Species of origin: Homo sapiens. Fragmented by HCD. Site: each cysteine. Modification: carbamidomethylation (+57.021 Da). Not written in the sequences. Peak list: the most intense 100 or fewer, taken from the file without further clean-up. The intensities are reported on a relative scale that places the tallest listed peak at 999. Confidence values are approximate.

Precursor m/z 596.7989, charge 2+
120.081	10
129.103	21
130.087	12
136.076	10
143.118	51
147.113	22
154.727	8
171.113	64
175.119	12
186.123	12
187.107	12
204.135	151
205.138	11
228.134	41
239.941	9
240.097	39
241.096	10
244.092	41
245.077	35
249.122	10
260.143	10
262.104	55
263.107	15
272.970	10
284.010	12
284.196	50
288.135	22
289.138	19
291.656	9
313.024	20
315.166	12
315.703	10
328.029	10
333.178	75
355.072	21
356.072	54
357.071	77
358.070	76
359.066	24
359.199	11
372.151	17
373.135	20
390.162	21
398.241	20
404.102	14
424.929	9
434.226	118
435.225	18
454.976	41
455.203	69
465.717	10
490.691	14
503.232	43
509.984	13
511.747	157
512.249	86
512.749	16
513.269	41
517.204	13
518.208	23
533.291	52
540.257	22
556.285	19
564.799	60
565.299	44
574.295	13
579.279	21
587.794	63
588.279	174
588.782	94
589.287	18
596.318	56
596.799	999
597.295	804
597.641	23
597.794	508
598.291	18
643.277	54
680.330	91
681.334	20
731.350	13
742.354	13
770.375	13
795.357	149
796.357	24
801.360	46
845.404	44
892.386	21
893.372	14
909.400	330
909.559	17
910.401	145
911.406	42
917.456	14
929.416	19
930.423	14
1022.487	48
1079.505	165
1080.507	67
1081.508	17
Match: LGINDM[Oxidation]VTEGK, almost certain, 99%
Modified residues: oxidation on M6; Monoisotopic mass: 1191.5805 Da; Explained intensity: 82%; Bond coverage: 10 of 10; Organism: Homo sapiens; Precursor neutral mass: 1191.583 Da
Matched peaks: 129.103 = y1-H2O+ | 130.087 = y1-NH3+ | 143.118 = a2+ | 147.113 = y1+ | 171.113 = b2+ | 186.123 = y2-H2O+ | 187.107 = y2-NH3+ | 204.135 = y2+ | 205.138 = y2+ isotope | 228.134 = internal IN | 284.196 = b3+ | 315.166 = y3-H2O+ | 333.178 = y3+ | 398.241 = b4+ | 434.226 = y4+ | 435.225 = y4+ isotope | 455.203 = y8++ | 503.232 = y9-NH3++ | 511.747 = y9++ | 512.249 = y9++ isotope | 512.749 = y9++ 2nd isotope | 513.269 = b5+ | 533.291 = y5+ | 540.257 = y10++ | 564.799 = p-CH4SO++ | 565.299 = p-CH4SO++ isotope | 587.794 = p-H2O++ | 588.279 = p-NH3++ | 588.782 = p-NH3++ isotope | 589.287 = p-NH3++ 2nd isotope | 596.799 = p++ | 597.295 = p++ isotope | 597.794 = p++ 2nd isotope | 598.291 = p++ 3rd isotope | 643.277 = b6-NH3+ | 680.330 = y6+ | 681.334 = y6+ isotope | 795.357 = y7+ | 796.357 = y7+ isotope | 845.404 = y8-CH4SO+ | 909.400 = y8+ | 910.401 = y8+ isotope | 911.406 = y8+ 2nd isotope | 1022.487 = y9+ | 1079.505 = y10+ | 1080.507 = y10+ isotope | 1081.508 = y10+ 2nd isotope